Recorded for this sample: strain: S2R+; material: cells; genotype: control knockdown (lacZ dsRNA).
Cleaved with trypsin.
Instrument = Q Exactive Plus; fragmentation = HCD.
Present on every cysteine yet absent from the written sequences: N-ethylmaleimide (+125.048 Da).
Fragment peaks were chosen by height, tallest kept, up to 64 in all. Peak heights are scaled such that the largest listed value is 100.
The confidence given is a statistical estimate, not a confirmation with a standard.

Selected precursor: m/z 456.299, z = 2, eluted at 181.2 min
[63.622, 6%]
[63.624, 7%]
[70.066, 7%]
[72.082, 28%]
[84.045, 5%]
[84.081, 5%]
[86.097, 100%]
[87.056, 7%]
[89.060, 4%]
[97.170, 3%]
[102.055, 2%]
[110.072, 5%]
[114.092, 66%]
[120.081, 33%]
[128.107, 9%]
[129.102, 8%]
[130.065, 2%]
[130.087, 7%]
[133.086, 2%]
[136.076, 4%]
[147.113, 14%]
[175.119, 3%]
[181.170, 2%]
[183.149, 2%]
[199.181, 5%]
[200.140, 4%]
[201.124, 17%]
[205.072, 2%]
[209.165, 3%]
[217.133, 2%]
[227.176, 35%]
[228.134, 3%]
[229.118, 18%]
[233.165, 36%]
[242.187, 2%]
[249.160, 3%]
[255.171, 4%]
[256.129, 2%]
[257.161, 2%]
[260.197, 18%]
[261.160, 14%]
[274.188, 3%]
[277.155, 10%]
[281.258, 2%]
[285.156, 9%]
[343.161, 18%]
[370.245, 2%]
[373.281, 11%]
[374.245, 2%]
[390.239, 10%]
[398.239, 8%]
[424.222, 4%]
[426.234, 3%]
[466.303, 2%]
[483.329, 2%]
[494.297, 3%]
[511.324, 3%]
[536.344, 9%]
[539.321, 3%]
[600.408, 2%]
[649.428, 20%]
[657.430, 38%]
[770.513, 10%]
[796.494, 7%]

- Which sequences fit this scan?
  (+42.01)-VIGNILLK 0.90

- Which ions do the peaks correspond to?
    86.097 L/I immonium
  114.092 a1
  657.430 y6
  227.176 a2
  72.082 V immonium
  260.197 y2
  147.113 y1
  373.281 y3
  770.513 y7
  285.156 internal-IGN
  129.102 y1-H2O
  398.239 a4
  87.056 N immonium
  130.087 y1-NH3
  84.081 K-NH3 immonium
  200.140 internal-NI-CO
  255.171 b2
  511.324 a5
  539.321 b5
  228.134 internal-NI
  426.234 b4
  242.187 y2-H2O
  600.408 y5

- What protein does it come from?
  TEP1-F (Tep4, M9PDR0), residues 903 to 910 (shared; other genes: 1).

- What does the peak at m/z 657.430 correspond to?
  Assignment for m/z 657.430: y6, i.e. the last 6 residues (GNILLK), charge 1+.

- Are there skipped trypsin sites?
  No missed cleavages.

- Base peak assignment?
  Assignment for m/z 86.097: L/I immonium, i.e. the immonium ion of leucine or isoleucine.